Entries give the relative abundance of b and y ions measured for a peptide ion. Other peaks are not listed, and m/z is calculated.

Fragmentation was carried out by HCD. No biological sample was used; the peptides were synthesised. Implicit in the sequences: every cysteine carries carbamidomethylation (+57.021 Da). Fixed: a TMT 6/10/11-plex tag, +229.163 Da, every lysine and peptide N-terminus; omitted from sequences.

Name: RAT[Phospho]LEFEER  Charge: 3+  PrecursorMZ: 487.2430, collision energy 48
> 175.119 100 <y1>
> 193.639 83 <b1++>
> 229.158 7 <b2++>
> 304.162 71 <y2>
> 319.665 2 <b3++>
> 355.161 3 <y5++>
> 386.271 7 <b1>
> 433.204 16 <y3>
> 440.728 2 <b5++>
> 457.308 3 <b2>
> 580.273 21 <y4>
> 709.315 10 <y5>
> 822.399 4 <y6>

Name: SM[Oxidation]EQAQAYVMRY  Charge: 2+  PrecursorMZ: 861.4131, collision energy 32
> 317.202 54 <b1>
> 338.182 12 <y2>
> 464.238 79 <b2>
> 469.223 16 <y3>
> 568.291 29 <y4>
> 593.280 23 <b3>
> 721.339 91 <b4>
> 731.354 30 <y5>
> 770.876 100 <b11++>
> 792.376 30 <b5>
> 802.392 48 <y6>
> 920.435 32 <b6>
> 930.450 43 <y7>
> 991.472 48 <b7>
> 1001.487 77 <y8>
> 1129.546 91 <y9>
> 1154.535 29 <b8>
> 1253.603 21 <b9>
> 1258.589 66 <y10>
> 1384.644 11 <b10>

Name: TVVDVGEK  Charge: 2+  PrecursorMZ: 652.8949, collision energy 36
> 331.218 52 <b1>
> 376.276 45 <y1>
> 430.286 51 <b2>
> 505.318 11 <y2>
> 529.355 34 <b3>
> 562.340 58 <y3>
> 661.408 100 <y4>
> 743.450 30 <b5>
> 776.435 47 <y5>
> 800.472 12 <b6>
> 875.504 47 <y6>
> 929.514 20 <b7>
> 974.572 32 <y7>

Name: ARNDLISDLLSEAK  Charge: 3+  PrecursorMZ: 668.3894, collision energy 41
> 229.158 1 <b2++>
> 286.179 2 <b3++>
> 343.693 46 <b4++>
> 376.276 17 <y1>
> 400.235 10 <b5++>
> 447.313 25 <y2>
> 456.777 7 <b6++>
> 500.293 5 <b7++>
> 557.806 100 <b8++>
> 576.355 12 <y3>
> 614.348 11 <b9++>
> 663.387 37 <y4>
> 670.890 3 <b10++>
> 686.378 8 <b4>
> 714.406 1 <b11++>
> 776.472 11 <y5>
> 799.462 4 <b5>
> 889.556 4 <y6>
> 912.546 2 <b6>
> 1004.583 1 <y7>
> 1091.615 2 <y8>
> 1114.605 18 <b8>
> 1227.689 3 <b9>

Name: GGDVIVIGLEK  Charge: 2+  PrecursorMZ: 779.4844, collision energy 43
> 287.192 6 <b1>
> 344.213 4 <b2>
> 376.276 24 <y1>
> 459.240 100 <b3>
> 505.318 9 <y2>
> 558.308 45 <b4>
> 618.402 4 <y3>
> 671.393 41 <b5>
> 675.424 15 <y4>
> 770.461 21 <b6>
> 788.508 8 <y5>
> 883.545 5 <b7>
> 887.576 5 <y6>
> 940.567 5 <b8>
> 1000.660 2 <y7>

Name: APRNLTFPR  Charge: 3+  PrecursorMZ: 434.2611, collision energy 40
> 175.119 62 <y1>
> 210.124 3 <y3++>
> 272.172 50 <y2>
> 277.684 29 <b3++>
> 301.207 100 <b1>
> 334.706 24 <b4++>
> 391.248 13 <b5++>
> 398.260 4 <b2>
> 419.240 35 <y3>
> 441.772 26 <b6++>
> 500.788 21 <y8++>
> 515.306 12 <b7++>
> 520.288 61 <y4>
> 554.361 5 <b3>
> 633.372 21 <y5>
> 668.404 2 <b4>
> 747.415 29 <y6>
> 781.488 1 <b5>
> 882.536 5 <b6>